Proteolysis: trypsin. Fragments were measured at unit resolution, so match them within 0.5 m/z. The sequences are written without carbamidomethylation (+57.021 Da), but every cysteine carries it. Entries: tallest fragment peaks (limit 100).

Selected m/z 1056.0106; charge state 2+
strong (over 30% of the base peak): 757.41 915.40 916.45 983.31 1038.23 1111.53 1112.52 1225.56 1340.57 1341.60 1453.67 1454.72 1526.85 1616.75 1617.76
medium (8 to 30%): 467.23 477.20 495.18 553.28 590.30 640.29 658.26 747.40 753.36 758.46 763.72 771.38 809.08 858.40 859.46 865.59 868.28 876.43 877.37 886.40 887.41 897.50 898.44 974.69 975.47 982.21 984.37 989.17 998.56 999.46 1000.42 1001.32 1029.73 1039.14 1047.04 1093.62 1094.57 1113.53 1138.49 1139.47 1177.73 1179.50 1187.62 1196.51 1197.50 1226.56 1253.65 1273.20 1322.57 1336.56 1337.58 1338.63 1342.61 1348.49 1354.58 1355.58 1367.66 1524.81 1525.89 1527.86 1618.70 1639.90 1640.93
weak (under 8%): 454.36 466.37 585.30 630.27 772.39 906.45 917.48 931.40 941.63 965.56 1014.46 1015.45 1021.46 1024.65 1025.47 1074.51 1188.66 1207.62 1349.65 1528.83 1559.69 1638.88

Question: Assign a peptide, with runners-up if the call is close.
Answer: YSMIYIDNPVGTGFSFTAK
Probability: 99%

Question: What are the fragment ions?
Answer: 466.37 = y4, 467.23 = a4, 477.20 = b4-H2O, 495.18 = b4, 553.28 = y5, 630.27 = a5, 640.29 = b5-H2O, 658.26 = b5, 753.36 = b6-H2O, 757.41 = y7, 758.46 = y7 isotope, 771.38 = b6, 772.39 = b6 isotope, 809.08 = y15 2+, 858.40 = y8, 859.46 = y8 isotope, 865.59 = y16 2+, 868.28 = b7-H2O, 886.40 = b7, 887.41 = b7 isotope, 915.40 = y9, 916.45 = y9 isotope, 931.40 = y17 2+, 965.56 = y18-H2O 2+, 983.31 = b8-NH3, 984.37 = b8-NH3 isotope, 1000.42 = b8, 1001.32 = b8 isotope, 1014.46 = y10, 1047.04 = p-H2O 2+, 1111.53 = y11, 1112.52 = y11 isotope, 1179.50 = b10-NH3, 1196.51 = b10, 1197.50 = b10 isotope, 1207.62 = y12-H2O, 1225.56 = y12, 1226.56 = y12 isotope, 1253.65 = b11, 1322.57 = y13-H2O, 1336.56 = b12-H2O, 1337.58 = b12-NH3, 1338.63 = b12-NH3 isotope, 1340.57 = y13, 1341.60 = y13 isotope, 1354.58 = b12, 1355.58 = b12 isotope, 1453.67 = y14, 1454.72 = y14 isotope, 1616.75 = y15, 1617.76 = y15 isotope

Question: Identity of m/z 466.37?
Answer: The ion observed at m/z 466.37 is y4. It represents the last 4 residues (FTAK), charge 1+.

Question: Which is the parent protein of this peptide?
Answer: Putative serine carboxypeptidase CPVL (CGI_10007785, K1Q7K0), residues 155 to 173 (other genes whose proteins hold it: 3).